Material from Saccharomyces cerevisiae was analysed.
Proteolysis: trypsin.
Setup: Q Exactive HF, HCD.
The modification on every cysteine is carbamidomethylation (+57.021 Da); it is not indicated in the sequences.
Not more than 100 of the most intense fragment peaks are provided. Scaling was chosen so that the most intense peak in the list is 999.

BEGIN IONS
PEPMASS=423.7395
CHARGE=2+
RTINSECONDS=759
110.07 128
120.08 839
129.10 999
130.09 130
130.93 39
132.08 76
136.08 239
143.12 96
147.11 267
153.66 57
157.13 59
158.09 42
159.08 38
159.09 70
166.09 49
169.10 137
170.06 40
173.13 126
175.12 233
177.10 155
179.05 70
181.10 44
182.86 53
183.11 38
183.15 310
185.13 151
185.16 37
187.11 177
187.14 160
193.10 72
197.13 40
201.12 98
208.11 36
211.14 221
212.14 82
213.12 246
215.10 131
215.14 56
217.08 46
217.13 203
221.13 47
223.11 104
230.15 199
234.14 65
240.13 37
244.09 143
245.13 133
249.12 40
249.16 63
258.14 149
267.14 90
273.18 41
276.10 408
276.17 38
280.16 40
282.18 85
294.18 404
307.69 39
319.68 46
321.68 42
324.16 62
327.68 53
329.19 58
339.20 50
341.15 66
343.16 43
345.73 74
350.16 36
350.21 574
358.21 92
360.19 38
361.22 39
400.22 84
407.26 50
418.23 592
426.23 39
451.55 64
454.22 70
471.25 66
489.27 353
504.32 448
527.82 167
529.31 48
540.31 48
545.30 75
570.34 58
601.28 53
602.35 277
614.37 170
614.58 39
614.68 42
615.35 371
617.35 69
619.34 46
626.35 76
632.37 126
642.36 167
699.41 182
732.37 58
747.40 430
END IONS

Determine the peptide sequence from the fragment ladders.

Precursor neutral mass is 845.464 Da (m/z 423.7395, charge state 2+).

y ions read from the C-terminal end; the starting point is water plus a proton (19.018):
y1 147.11: +128.09 = K
y2 294.18: +147.07 = F
y3 407.26: +113.08 = L/I
y4 504.32: +97.06 = P
y5 632.37: +128.05 = Q
y6 747.40: +115.03 = D
End of the y ladder to MH+: 99.07 = V

Start at 1.007 (a proton) and follow the b series from the N-terminus:
b2 215.10: +214.09 = a gap that could be D + V
b3 343.16: +128.06 = Q

Spectrum assigned to VDQPIFK (calc. 845.465 Da). The mass differences alone cannot distinguish L from I.

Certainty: firm
Explained peaks: 120.08 = imm. F, 129.10 = y1-H2O+, 130.09 = y1-NH3+, 147.11 = y1+, 187.11 = a2+, 215.10 = b2+, 276.17 = y2-H2O+, 294.18 = y2+, 339.20 = int. QPI, 341.15 = int. DQP, 343.16 = b3+, 358.21 = int. PIF, 407.26 = y3+, 504.32 = y4+, 615.35 = y5-NH3+, 632.37 = y5+, 747.40 = y6+